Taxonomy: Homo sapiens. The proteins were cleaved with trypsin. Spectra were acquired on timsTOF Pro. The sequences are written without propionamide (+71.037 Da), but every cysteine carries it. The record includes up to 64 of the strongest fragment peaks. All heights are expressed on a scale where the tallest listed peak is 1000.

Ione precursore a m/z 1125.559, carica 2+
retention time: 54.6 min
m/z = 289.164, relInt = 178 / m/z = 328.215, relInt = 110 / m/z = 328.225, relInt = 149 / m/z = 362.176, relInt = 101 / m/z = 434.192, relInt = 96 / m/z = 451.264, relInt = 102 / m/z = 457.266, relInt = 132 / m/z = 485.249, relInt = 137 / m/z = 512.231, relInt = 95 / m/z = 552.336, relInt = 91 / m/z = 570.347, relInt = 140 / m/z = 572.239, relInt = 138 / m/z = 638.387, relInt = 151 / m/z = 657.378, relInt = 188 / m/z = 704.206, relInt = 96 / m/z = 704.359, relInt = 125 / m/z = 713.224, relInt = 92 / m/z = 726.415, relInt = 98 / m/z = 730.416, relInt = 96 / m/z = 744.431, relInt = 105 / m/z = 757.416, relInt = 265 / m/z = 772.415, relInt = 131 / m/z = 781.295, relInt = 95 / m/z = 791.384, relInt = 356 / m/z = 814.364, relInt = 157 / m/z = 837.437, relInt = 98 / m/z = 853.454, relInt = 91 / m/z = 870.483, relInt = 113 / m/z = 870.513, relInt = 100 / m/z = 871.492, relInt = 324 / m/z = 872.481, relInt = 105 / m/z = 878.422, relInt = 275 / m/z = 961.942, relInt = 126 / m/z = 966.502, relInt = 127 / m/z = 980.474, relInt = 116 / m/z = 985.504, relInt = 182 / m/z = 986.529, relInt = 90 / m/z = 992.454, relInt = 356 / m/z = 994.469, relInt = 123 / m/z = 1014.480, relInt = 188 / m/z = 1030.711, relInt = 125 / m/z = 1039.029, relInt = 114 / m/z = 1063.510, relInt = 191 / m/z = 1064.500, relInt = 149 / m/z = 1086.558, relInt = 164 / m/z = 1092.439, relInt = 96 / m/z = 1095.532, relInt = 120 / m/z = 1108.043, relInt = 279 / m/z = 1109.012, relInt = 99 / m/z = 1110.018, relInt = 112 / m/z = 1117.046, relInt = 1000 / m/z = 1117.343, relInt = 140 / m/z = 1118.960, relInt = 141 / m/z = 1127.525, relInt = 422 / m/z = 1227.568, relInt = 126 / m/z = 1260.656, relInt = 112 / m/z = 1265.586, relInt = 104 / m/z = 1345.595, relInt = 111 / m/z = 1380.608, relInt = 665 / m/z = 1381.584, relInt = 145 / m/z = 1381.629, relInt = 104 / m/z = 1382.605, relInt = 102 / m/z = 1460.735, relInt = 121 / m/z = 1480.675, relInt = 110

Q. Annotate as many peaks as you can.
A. y2 = 289.164 | b3 = 328.225 | int(LTLE) = 457.266 | b5-H2O = 552.336 | b5 = 570.347 | b6 = 657.378 | y5 = 704.359 | y6 = 791.384 | b8-NH3 = 853.454 | b8 = 870.483 | y7 = 878.422 | y17^2+ = 961.942 | b9 = 985.504 | y8 = 992.454 | y9 = 1063.510 | b10 = 1086.558 | precursor-NH3^2+ = 1117.046 | y11 = 1265.586 | y12 = 1380.608

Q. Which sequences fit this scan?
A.
- ILTLESNVDTTANSSCQINR, probability 0.99